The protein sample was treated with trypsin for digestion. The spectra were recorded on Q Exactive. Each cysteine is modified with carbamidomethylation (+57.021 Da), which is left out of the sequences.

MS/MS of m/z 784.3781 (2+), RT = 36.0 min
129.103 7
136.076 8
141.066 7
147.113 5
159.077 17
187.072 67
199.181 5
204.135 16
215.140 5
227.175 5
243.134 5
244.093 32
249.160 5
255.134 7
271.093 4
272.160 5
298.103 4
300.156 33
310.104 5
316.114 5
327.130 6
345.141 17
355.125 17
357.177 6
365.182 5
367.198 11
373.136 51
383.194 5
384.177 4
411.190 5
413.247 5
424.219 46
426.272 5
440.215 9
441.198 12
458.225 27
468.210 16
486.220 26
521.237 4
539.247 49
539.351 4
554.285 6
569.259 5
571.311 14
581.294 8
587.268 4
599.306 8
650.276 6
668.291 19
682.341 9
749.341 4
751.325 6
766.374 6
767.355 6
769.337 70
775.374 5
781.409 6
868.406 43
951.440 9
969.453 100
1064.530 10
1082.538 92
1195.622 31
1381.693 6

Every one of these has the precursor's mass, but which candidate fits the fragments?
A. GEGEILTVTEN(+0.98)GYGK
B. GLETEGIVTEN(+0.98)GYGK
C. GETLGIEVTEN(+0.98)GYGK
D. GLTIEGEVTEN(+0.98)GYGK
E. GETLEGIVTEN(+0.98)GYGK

Candidate A: GEGEILTVTEN(+0.98)GYGK. Compare the matched b and y ions: 17 for A, 10 for B, 12 for C, 10 for D and 11 for E.

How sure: secure, 99%
Labelled peaks: y9 = 969.453 | y10 = 1082.538 | y7 = 769.337 | b2 = 187.072 | b4 = 373.136 | y5 = 539.247 | y4 = 424.219 | y8 = 868.406 | int. GEI = 300.156 | b3 = 244.093 | y11 = 1195.622 | a5 = 458.225 | b5 = 486.220 | y6 = 668.291 | a2 = 159.077 | b4-H2O = 355.125 | a4 = 345.141 | y2 = 204.135 | b5-H2O = 468.210 | a6 = 571.311 | y3 = 367.198 | y10-H2O = 1064.530 | y9-H2O = 951.440 | b7-H2O = 682.341 | b6 = 599.306 | immonium Y = 136.076 | b6-H2O = 581.294 | y1-H2O = 129.103 | y13 = 1381.693 | b8-H2O = 781.409 | y6-H2O = 650.276 | y7-H2O = 751.325 | int. EGE = 316.114 | int. EI = 243.134 | int. LT = 215.140 | precursor-H2O++ = 775.374 | y1 = 147.113 | int. GEIL = 413.247 | int. IL-CO = 199.181 | int. IL = 227.175 | int. EGE-H2O = 298.103